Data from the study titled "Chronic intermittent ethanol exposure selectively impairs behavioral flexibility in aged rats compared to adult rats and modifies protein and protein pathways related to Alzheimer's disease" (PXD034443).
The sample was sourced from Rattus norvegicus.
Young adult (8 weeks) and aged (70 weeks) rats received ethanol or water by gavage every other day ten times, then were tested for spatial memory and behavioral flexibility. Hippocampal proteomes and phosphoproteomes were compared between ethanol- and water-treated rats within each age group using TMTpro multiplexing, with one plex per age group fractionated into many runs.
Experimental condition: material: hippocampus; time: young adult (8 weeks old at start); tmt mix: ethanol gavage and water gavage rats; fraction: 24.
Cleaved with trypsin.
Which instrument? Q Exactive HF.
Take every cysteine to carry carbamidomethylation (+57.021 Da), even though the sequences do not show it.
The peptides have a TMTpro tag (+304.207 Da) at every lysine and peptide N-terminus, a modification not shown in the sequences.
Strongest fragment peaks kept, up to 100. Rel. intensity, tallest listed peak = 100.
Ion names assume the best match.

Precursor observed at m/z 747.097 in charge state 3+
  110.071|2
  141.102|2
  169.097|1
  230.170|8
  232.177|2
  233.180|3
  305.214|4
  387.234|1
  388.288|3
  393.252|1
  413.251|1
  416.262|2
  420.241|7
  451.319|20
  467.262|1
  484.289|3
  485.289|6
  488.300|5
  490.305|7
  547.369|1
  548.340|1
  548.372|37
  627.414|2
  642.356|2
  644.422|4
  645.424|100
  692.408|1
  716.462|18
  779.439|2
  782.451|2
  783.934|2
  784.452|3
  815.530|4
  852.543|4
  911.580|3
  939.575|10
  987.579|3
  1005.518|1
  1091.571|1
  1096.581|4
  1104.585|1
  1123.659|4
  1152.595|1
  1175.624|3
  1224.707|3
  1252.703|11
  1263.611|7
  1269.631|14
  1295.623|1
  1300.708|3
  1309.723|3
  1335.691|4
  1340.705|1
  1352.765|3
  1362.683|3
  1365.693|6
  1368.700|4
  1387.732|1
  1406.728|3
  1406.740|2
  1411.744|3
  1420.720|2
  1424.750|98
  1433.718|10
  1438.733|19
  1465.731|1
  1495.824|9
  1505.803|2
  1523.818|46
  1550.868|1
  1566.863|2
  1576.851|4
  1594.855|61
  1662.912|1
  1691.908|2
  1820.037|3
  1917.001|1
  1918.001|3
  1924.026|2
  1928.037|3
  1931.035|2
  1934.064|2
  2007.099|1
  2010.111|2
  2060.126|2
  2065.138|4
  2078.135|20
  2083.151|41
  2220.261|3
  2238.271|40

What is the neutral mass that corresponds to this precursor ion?
Neutral mass: 2238.269 Da; formula: (m/z − 1.00728) × 3.

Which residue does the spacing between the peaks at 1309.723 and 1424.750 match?
The interval measures 115.027 and matches aspartate (D), residue mass 115.027.

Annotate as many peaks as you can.
141.102	AP-CO internal
169.097	AP internal
305.214	cleaved tag
420.241	b1
451.319	y1
485.289	y7-H2O^2
548.372	y2
627.414	y3-H2O
645.424	y3
716.462	y4
815.530	y5
852.543	b2
911.580	a3
939.575	b3
987.579	y7
1123.659	b5
1224.707	a6
1252.703	b6
1300.708	y10
1309.723	b7
1387.732	y11
1406.740	b8-H2O
1424.750	b8
1495.824	a9
1505.803	b9-H2O
1523.818	b9
1566.863	a10
1576.851	b10-H2O
1594.855	b10
1691.908	b11
1820.037	y12

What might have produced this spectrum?
DKSPSEGDVAPPK [near certain, 99%]